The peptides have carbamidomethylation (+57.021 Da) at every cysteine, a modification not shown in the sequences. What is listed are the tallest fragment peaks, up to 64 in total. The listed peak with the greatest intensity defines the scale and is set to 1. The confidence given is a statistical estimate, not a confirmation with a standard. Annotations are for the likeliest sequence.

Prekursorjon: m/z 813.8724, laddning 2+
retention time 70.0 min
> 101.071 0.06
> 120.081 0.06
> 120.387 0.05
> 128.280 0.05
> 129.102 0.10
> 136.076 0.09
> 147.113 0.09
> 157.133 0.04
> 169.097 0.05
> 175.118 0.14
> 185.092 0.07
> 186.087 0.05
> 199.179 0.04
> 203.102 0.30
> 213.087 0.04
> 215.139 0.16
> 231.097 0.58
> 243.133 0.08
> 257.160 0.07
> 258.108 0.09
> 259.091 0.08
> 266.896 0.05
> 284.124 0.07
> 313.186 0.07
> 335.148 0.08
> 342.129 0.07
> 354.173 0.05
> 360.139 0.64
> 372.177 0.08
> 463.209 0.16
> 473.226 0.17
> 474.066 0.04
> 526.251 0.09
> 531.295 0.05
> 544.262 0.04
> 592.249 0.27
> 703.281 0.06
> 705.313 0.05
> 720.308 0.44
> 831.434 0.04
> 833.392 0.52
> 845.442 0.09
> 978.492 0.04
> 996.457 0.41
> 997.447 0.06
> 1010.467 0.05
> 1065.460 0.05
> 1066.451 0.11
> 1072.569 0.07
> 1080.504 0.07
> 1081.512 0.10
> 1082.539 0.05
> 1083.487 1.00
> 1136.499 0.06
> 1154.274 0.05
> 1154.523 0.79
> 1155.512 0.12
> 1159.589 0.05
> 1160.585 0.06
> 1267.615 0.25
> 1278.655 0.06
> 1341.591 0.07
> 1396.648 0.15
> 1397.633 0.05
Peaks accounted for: 1083.487 y8, 1154.523 y9, 360.139 b3, 231.097 b2, 833.392 y6, 720.308 y5, 996.457 y7, 203.102 a2, 592.249 y4, 1267.615 y10, 473.226 b4, 463.209 y3, 215.139 EL-CO internal, 1396.648 y11, 175.118 y1, 1066.451 y8-NH3, 136.076 Y immonium, 258.108 QE internal, 526.251 b5-H2O, 259.091 EE internal, 372.177 EEL internal, 243.133 EL internal, 335.148 y2, 342.129 b3-H2O, 703.281 y5-NH3, 101.071 Q immonium, 544.262 b5, 213.087 b2-H2O
Leading candidate: TEELASYLQEQCR
ID confidence: 99%
Modifications: only the fixed ones; Elemental formula: C67H107N19O26S; Backbone bonds with an ion: 11 of 12; Measured neutral mass: 1625.730 Da; Residues the ladder does not order: T1-E2

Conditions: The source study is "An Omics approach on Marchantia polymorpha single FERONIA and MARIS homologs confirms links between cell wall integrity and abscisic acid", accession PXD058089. Origin (species): Marchantia polymorpha. Experimental condition: run type: fraction series; material: thallus with rhizoids; pooled conditions: Tak-1, Tak-2, Mpfer-1, Mpmri-1; extract: strong cation exchange fractionation; fraction: SCX fraction 5. Protease: trypsin. Recorded with HCD fragmentation (instrument: Q Exactive Plus).